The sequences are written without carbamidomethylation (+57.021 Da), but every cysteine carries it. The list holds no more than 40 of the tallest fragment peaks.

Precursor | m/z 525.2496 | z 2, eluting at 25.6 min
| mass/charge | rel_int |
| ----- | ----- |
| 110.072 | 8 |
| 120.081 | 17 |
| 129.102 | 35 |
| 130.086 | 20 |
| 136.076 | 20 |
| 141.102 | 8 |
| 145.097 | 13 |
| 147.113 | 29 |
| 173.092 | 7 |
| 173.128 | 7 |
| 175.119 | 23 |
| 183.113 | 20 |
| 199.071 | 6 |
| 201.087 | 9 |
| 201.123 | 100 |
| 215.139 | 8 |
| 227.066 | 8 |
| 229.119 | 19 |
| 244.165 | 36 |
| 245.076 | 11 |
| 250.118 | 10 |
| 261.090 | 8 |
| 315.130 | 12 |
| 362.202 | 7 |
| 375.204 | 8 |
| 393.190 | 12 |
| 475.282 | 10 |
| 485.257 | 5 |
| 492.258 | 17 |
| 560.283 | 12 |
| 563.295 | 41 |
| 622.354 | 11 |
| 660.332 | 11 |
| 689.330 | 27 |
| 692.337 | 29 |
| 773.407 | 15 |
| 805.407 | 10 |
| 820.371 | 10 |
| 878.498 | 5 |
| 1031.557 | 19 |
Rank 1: EDIEAVMSR
Confidence: confident
PTMs: none | Chemical formula: C42H72N12O17S | Theoretical neutral mass: 1048.4859 Da | Precursor error: -1.2 ppm | Backbone bonds with an ion: 6 of 8 | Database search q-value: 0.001 | From protein: Coatomer subunit beta (LOC725057, A0A7M7MM85) | Position in protein: 470-478 | Precursor neutral mass: 1048.485 Da | Residues whose order the peaks leave open: E1-D2, M7-S8
Fragment matches:
175.119: y1+
227.066: b2-H2O+
245.076: b2+
393.190: y3+
492.258: y4+
563.295: y5+
692.337: y6+

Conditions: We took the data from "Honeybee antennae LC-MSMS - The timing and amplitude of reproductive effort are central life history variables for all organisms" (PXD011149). Sample source (organism): Apis mellifera. Proteolysis was carried out with trypsin. Analysis was carried out on Q Exactive.